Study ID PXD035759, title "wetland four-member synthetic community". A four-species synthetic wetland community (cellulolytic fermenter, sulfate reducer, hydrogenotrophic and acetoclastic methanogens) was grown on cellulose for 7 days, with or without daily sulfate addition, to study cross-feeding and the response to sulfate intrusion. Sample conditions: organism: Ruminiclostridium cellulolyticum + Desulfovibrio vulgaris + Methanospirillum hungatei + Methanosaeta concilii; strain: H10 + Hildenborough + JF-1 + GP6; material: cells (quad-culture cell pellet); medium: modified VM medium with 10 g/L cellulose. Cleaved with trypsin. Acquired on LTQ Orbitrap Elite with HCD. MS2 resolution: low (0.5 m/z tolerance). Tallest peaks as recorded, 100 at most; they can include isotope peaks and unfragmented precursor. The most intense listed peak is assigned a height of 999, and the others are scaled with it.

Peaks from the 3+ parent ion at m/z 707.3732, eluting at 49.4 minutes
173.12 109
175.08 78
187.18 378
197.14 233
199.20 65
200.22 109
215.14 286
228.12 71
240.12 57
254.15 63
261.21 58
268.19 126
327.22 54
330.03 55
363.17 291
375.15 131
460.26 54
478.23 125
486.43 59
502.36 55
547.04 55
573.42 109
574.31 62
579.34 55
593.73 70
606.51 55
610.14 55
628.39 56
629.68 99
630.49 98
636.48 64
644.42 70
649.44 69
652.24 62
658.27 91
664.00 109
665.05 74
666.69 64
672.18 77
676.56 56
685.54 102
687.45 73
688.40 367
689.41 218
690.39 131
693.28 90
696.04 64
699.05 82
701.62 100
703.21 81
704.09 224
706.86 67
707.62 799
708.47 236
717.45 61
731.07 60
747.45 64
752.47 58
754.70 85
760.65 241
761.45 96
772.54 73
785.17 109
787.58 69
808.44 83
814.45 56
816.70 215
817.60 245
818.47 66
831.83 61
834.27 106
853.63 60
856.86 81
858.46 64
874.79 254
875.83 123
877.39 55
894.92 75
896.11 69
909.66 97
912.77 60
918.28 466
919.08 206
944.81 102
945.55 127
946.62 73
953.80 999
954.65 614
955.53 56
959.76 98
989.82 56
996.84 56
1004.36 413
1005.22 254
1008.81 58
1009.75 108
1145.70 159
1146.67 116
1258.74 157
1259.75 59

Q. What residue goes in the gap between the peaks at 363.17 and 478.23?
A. The distance between the peaks is 115.06, which fits the residue mass of aspartate (D), 115.03.

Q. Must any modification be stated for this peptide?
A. No.

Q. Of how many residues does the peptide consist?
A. 19 residues.

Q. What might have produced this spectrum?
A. LTASDLNFISIEKPIDGMR [high]

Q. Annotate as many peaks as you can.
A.
* 175.08 = y1
* 187.18 = a2
* 197.14 = b2-H2O
* 215.14 = b2
* 268.19 = b3-H2O
* 363.17 = y3
* 478.23 = y4
* 579.34 = b11-H2O^2+
* 687.45 = a7
* 688.40 = y6
* 701.62 = precursor-H2O^3+
* 760.65 = y13^2+
* 874.79 = y15^2+
* 918.28 = y16^2+
* 945.55 = y8
* 946.62 = y8 isotope
* 953.80 = y17^2+
* 1004.36 = y18^2+
* 1145.70 = y10
* 1146.67 = y10 isotope
* 1258.74 = y11
* 1259.75 = y11 isotope

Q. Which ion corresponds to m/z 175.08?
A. The ion at m/z 175.08 is y1, corresponding to the last residue (R), charge 1+.